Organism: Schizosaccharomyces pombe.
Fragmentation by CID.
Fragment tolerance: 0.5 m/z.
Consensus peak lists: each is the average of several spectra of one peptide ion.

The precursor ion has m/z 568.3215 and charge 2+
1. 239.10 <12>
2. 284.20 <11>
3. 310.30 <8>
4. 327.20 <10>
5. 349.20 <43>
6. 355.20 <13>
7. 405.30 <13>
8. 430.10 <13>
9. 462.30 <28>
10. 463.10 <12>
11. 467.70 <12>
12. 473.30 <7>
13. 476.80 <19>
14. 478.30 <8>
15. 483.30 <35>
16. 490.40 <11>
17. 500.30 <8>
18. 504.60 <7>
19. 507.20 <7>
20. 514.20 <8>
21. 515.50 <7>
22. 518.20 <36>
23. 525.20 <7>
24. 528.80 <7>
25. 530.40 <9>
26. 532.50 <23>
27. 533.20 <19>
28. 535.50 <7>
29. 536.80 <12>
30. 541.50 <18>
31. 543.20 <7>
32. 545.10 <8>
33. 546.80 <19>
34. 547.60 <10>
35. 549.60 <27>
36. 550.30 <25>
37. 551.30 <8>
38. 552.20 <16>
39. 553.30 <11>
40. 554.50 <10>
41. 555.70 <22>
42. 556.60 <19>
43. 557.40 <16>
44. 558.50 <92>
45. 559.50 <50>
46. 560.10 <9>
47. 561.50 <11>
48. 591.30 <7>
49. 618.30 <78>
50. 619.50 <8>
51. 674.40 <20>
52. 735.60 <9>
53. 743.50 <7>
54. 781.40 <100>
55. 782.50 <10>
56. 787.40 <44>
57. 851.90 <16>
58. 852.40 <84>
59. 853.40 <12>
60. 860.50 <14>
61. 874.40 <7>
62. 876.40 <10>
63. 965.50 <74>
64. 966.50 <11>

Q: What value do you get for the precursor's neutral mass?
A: Take the m/z, subtract 1.00728, multiply what remains by 2, and you get 1134.628 Da.

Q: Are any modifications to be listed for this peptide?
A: No, none to report.

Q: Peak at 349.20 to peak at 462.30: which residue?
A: The match is leucine or isoleucine (L/I): gap 113.10, residue mass 113.08.

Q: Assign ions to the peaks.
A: y7 (781.40); y8 (852.40); y6 (618.30); y9 (965.50); b8 (787.40); y3 (349.20); b5 (518.20); y9++ (483.30); y4 (462.30); b7 (674.40); b4 (355.20); y8 iso1 (853.40); y4 iso1 (463.10); y9 iso1 (966.50); b3 (284.20); y7 iso1 (782.50); a4 (327.20); b5-H2O (500.30); y5-H2O (543.20); b9 (874.40)

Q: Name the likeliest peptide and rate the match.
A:
1) VAIAYGVLSDK [0.99]

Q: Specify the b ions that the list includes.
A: b3, b4, b5, b7, b8 and b9.